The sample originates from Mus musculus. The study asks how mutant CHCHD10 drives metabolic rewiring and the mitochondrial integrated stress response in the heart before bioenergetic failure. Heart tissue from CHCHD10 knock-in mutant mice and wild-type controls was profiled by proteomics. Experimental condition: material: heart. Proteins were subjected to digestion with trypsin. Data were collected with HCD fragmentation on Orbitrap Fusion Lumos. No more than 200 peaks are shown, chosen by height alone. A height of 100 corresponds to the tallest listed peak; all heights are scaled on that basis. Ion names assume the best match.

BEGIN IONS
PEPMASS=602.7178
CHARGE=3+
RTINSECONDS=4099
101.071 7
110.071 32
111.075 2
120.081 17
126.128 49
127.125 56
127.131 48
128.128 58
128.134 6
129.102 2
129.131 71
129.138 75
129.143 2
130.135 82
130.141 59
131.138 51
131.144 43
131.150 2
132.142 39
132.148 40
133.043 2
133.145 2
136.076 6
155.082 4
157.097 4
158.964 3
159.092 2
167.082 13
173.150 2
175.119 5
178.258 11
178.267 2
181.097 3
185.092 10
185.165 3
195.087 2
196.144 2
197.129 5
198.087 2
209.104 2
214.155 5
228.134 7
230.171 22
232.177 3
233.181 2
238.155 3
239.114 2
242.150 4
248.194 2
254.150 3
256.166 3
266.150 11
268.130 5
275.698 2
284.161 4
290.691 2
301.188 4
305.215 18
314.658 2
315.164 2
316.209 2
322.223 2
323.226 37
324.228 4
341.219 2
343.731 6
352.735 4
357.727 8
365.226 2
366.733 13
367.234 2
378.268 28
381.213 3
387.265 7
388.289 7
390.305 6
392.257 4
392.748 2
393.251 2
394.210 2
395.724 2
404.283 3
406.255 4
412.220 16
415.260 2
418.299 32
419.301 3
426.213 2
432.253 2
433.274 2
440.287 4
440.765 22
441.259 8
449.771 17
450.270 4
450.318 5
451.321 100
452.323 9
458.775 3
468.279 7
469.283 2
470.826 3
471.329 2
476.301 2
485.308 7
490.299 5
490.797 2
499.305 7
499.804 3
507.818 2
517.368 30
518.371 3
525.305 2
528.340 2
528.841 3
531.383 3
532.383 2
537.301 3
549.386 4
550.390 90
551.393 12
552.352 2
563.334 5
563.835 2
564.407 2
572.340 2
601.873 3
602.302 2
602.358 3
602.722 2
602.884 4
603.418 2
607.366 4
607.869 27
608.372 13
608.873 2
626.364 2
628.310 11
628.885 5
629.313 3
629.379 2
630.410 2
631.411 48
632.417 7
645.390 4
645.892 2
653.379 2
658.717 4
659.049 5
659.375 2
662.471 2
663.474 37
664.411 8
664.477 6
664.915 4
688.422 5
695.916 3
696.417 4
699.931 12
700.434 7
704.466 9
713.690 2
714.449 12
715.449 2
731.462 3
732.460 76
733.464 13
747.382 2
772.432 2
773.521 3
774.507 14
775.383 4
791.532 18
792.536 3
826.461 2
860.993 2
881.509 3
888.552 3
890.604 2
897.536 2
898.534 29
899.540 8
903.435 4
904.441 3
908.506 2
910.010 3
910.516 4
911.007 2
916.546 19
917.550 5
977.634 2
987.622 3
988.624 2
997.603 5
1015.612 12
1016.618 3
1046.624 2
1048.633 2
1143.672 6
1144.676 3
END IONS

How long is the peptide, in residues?
Peptide length = 11 residues.

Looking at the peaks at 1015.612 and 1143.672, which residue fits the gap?
Observed difference: 128.060. Matching residue: glutamine (Q). Residue mass: 128.059.

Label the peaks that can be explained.
451.32 y1 | 550.39 y2 | 130.14 reporter ion | 732.46 b4 | 129.14 reporter ion | 129.13 reporter ion | 130.14 reporter ion | 128.13 reporter ion | 127.13 reporter ion | 131.14 reporter ion | 126.13 reporter ion | 127.13 reporter ion | 631.41 b3 | 131.14 reporter ion | 132.15 reporter ion | 132.14 reporter ion | 663.47 y3 | 418.30 b1 | 517.37 b2 | 898.53 b6-H2O | 916.55 b6 | 791.53 y4 | 305.22 whole tag | 412.22 internal VNTP | 774.51 y4-NH3 | 167.08 internal PS-H2O | 733.46 b4 isotope | 714.45 b4-H2O | 1015.61 b7 | 551.39 y2 isotope | 266.15 internal PSV-H2O | 185.09 internal PS | 704.47 a4 | 452.32 y1 isotope | 899.54 b6-H2O isotope | 228.13 internal VQ | 632.42 b3 isotope | 101.07 imm Q | 128.13 reporter ion | 1143.67 b8 | 664.48 y3 isotope | 390.31 a1 | 214.16 internal QL-CO | 997.60 b7-H2O | 917.55 b6 isotope | 242.15 internal QL | 284.16 internal PSV | 645.39 y9++ | 157.10 internal PS-CO | 440.29 internal VQLV | 987.62 a7 | 773.52 y4-H2O | 888.55 a6 | 792.54 y4 isotope | 518.37 b2 isotope | 1016.62 b7 isotope | 419.30 b1 isotope | 528.84 y7-H2O++ | 1144.68 b8 isotope | 715.45 b4-H2O isotope | 275.70 y2++ | 645.89 y9++ isotope | 890.60 y5 | 341.22 internal VQL | 977.63 y6 | 129.14 reporter ion | 525.31 internal PSVQL | 602.72 p+++ | 131.15 reporter ion | 988.62 a7 isotope | 133.15 reporter ion | 532.38 y2-H2O

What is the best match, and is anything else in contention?
[TMTpro]-LVNTPSVQLVK[TMTpro] (confidence 0.99)

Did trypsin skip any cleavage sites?
None present.